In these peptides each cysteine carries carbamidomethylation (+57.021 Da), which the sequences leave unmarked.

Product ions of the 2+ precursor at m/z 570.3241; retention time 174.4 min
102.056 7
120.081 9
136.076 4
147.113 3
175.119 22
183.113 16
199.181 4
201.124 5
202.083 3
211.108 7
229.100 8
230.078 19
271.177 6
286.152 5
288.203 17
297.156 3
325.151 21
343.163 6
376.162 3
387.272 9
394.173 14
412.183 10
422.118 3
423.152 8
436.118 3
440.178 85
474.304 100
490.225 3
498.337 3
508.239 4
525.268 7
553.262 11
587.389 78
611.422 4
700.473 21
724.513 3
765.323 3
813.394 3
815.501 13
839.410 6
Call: (pyro)-QVNDLISVLR
Est. probability: 99%
Chemical formula: C50H86N14O16
Intensity explained: 84%
Cleavages seen: 8 of 9
Observed mass: 1138.634 Da
Residues whose order the peaks leave open: Q1-V2
Explained peaks:
175.119 y1
183.113 a2
201.124 internal IS
202.083 internal ND-CO
211.108 b2
230.078 internal ND
271.177 y2-NH3
288.203 y2
297.156 a3
325.151 b3
343.163 internal NDL
387.272 y3
412.183 a4
423.152 b4-NH3
440.178 b4
474.304 y4
525.268 a5
553.262 b5
587.389 y5
700.473 y6
815.501 y7

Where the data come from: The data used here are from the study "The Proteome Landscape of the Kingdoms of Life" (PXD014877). The digesting enzyme was trypsin. These are HCD spectra acquired on Q Exactive.